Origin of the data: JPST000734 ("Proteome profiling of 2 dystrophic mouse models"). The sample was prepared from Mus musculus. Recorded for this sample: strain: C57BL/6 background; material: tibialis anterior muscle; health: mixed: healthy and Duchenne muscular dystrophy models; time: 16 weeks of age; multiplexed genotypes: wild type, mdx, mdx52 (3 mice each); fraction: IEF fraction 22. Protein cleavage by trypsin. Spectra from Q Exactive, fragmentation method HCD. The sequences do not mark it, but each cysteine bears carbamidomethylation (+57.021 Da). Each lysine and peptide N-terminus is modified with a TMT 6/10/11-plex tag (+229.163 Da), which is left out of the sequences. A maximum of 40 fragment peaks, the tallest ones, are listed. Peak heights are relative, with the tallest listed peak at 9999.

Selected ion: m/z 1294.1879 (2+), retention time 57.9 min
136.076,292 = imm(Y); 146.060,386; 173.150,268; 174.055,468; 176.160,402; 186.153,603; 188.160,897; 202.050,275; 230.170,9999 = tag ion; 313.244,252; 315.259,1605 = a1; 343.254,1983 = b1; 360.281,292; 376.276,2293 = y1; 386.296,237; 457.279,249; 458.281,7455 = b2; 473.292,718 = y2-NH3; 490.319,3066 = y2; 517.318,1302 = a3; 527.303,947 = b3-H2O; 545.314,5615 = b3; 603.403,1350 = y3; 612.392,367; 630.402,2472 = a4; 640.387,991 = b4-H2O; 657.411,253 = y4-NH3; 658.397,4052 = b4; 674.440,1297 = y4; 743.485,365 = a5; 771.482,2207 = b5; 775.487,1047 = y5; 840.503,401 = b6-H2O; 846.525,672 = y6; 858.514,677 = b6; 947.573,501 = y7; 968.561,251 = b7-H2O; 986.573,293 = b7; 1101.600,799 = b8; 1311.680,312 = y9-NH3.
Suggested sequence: IDSIISQDSAW[+31.9898]YTATAINK
Confidence in the match: good, 85%
Formula: C109[13C]8H185N25[15N]2O38
Matched intensity: 92%
Bond coverage: 15 of 18
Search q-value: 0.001
Organism: Mus musculus
Observed mass: 2586.361 Da
Order not fixed by the main ion series: S9-Y12